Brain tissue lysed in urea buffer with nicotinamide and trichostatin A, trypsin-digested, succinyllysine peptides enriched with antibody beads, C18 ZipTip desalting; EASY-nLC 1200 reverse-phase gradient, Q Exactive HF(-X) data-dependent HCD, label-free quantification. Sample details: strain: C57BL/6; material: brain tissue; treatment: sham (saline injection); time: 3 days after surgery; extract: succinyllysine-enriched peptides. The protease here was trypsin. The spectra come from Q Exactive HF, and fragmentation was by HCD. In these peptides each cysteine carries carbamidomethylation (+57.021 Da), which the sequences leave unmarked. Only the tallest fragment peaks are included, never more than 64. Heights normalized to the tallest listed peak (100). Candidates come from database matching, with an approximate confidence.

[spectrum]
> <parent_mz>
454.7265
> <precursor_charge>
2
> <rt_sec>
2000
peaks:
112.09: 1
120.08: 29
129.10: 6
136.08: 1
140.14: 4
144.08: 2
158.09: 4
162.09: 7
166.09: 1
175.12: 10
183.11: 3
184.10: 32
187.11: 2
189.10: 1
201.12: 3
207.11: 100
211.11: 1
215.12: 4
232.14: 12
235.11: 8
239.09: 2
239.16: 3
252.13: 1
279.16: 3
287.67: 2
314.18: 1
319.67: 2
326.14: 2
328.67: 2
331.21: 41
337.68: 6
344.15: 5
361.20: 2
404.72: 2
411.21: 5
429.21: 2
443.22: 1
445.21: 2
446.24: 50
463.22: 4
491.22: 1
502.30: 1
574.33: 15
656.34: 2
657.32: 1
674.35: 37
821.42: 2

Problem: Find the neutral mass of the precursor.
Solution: Computed: 907.438 Da. Method: (m/z − 1.00728) × 2.

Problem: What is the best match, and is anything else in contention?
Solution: {"SFK[Succinyl]DVGR": "strong"}

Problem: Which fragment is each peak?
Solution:
| m/z | ion |
|---|---|
| 175.12 | y1 +R |
| 232.14 | y2 +G |
| 331.21 | y3 +V |
| 446.24 | y4 +D |
| 674.35 | y5 +K[Succinyl] |
| 337.68 | y5(2+) |
| 821.42 | y6 +F |
| 411.21 | y6(2+) |
| 235.11 | b2 +SF |
| 463.22 | b3 +K[Succinyl] |
| 158.09 | y1-17 |
| 215.12 | y2-17 |
| 314.18 | y3-17 |
| 429.21 | y4-17 |
| 656.34 | y5-18 |
| 657.32 | y5-17 |
| 328.67 | y5-18(2+) |
| 445.21 | b3-18 |
| 207.11 | a2 |
| 344.15 | internal K[Succinyl]D |
| 443.22 | internal K[Succinyl]DV |
| 491.22 | internal FK[Succinyl]D |
| 112.09 | immonium R-17 |
| 120.08 | immonium F |

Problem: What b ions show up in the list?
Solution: b2 and b3.

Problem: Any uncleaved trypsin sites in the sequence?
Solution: No missed sites.

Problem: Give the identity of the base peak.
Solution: m/z 207.11, ion a2, the first 2 residues (SF), charge 1+, minus CO.

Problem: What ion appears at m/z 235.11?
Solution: That peak, m/z 235.11, is b2: the first 2 residues (SF), charge 1+.